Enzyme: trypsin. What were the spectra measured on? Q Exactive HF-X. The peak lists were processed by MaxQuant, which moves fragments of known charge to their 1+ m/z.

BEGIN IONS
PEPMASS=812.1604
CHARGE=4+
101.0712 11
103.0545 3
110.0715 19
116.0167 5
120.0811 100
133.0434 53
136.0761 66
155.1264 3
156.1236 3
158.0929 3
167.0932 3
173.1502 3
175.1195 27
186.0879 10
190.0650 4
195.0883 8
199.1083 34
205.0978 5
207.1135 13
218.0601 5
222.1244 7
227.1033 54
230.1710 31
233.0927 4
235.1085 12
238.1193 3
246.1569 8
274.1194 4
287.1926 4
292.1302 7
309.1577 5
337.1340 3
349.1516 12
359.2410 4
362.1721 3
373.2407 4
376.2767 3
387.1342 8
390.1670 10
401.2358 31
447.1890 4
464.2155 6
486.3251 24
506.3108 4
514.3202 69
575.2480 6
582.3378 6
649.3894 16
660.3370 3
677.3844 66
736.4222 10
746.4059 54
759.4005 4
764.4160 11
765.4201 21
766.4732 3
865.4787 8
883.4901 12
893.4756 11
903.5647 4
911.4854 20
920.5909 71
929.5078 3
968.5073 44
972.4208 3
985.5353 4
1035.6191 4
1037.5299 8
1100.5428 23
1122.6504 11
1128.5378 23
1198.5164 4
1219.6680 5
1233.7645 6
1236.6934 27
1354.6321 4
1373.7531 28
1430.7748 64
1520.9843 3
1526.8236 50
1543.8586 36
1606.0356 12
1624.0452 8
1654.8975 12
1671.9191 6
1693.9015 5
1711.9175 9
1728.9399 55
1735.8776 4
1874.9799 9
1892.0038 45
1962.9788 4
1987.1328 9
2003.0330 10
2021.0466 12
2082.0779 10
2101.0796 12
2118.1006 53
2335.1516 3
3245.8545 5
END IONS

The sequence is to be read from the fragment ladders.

Taking the precursor at m/z 812.1604 with its charge of 4+, we get a neutral mass of 3244.612 Da.

y series | from C-terminus | start H2O + H+ (19.018):
y1 175.1195: +156.1017 = R
y2 246.1569: +71.0374 = A
y3 359.2410: +113.0841 = L/I
y4 506.3108: +147.0698 = F
y6 920.5909: +414.2801 = a gap consistent with G + K(+229.16)
y7 1035.6191: +115.0282 = D
y8 1122.6504: +87.0313 = S
y9 1236.6934: +114.0430 = N
y10 1373.7531: +137.0597 = H
y11 1430.7748: +57.0217 = G
y12 1543.8586: +113.0838 = L/I
y13 1671.9191: +128.0605 = Q
y14 1728.9399: +57.0208 = G
y15 1892.0038: +163.0639 = Y
y16 2021.0466: +129.0428 = E
y17 2118.1006: +97.0540 = P
y19 2335.1516: +217.0510 = a gap consistent with C(+57.02) + G
End of the y ladder to MH+: 910.47 = an open gap

The b ions, taken from the N-terminus, build up from a proton (1.007):
b1 287.1926: +286.1853 = G with the terminal +229.16
b2 401.2358: +114.0432 = N
b3 514.3202: +113.0844 = L/I
b4 677.3844: +163.0642 = Y
b5 764.4160: +87.0316 = S
b6 911.4854: +147.0694 = F
b7 968.5073: +57.0219 = G
b8 1128.5378: +160.0305 = C(+57.02)
b10 1354.6321: +226.0943 = a gap consistent with E + P

Partial sequence: (+229.16)-GNLYSFGC(+57.02)PEYGQLGHNSD(414.2801 Da)FLAR. I and L are not distinguished.

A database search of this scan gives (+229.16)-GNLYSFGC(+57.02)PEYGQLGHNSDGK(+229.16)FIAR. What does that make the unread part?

GK(+229.16) accounts for the 414.2801 gap (calc. 414.279).
Calculated mass 3244.613 Da; observed 3244.612 Da.

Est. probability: 0.99
Identified fragments: 175.1195 [y1], 246.1569 [y2], 359.2410 [y3], 506.3108 [y4], 920.5909 [y6], 1035.6191 [y7], 1122.6504 [y8], 1236.6934 [y9], 1373.7531 [y10], 1430.7748 [y11], 1543.8586 [y12], 1671.9191 [y13], 1728.9399 [y14], 1892.0038 [y15], 2021.0466 [y16], 2118.1006 [y17], 2335.1516 [y19], 287.1926 [b1], 401.2358 [b2], 514.3202 [b3], 677.3844 [b4], 764.4160 [b5], 911.4854 [b6], 968.5073 [b7], 1128.5378 [b8], 1354.6321 [b10], 158.0929 [y1-NH3], 903.5647 [y6-NH3], 1219.6680 [y9-NH3], 1526.8236 [y12-NH3], 1654.8975 [y13-NH3], 1711.9175 [y14-NH3], 1874.9799 [y15-NH3], 2003.0330 [y16-H2O], 2101.0796 [y17-NH3], 746.4059 [b5-H2O], 893.4756 [b6-H2O], 373.2407 [a2], 486.3251 [a3], 649.3894 [a4], 736.4222 [a5], 883.4901 [a6], 1100.5428 [a8], 167.0932 [int(GH-CO)], 186.0879 [int(GQ)], 190.0650 [int(GC(+57.02)-CO)], 195.0883 [int(GH)], 199.1083 [int(PE-CO)], 205.0978 [int(FG)], 207.1135 [int(SF-CO)], 218.0601 [int(GC(+57.02))], 227.1033 [int(PE)], 235.1085 [int(SF)], 274.1194 [int(SFG-H2O)], 292.1302 [int(SFG)], 349.1516 [int(YGQ)], 387.1342 [int(C(+57.02)PE)], 390.1670 [int(PEY)], 447.1890 [int(PEYG)], 575.2480 [int(PEYGQ)], 101.0712 [Q immonium], 110.0715 [H immonium], 120.0811 [F immonium], 133.0434 [C(cam) immonium], 136.0761 [Y immonium], 230.1710 [intact tag]